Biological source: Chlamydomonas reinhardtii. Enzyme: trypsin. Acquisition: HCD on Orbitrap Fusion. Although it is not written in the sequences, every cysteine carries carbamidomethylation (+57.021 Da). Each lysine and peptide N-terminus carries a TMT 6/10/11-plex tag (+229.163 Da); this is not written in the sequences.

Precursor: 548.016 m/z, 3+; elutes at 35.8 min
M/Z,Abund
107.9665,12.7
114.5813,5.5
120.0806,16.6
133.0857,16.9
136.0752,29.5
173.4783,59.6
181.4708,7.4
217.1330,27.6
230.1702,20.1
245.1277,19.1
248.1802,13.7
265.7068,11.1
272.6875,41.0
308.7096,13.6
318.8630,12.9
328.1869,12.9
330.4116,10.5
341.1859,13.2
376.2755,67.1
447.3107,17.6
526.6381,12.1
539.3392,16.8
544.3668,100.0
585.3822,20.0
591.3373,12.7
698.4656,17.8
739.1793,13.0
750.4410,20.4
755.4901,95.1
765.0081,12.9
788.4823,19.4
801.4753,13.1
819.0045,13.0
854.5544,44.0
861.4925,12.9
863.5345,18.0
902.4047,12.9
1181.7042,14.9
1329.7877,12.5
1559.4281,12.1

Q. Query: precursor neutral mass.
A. 1641.026 Da; that is (m/z − 1.00728) times 3.

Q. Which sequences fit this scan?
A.
* LLELGVPFPAK, probability 99%

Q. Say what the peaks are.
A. 376.2755 is y1+, 447.3107 is y2+, 544.3668 is y3+, 272.6875 is y3++, 788.4823 is y5+, 585.3822 is b3+, 698.4656 is b4+, 755.4901 is b5+, 854.5544 is b6+, 217.1330 is int PF-CO, 245.1277 is int PF, 120.0806 is immonium F, 230.1702 is whole tag

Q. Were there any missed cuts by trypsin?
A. The peptide contains none.

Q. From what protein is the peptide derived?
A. Cytochrome c peroxidase, mitochondrial (CHLRE_09g401886v5, A0A2K3DF40), residues 360 to 370.

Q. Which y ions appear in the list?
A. y1, y2, y3 and y5.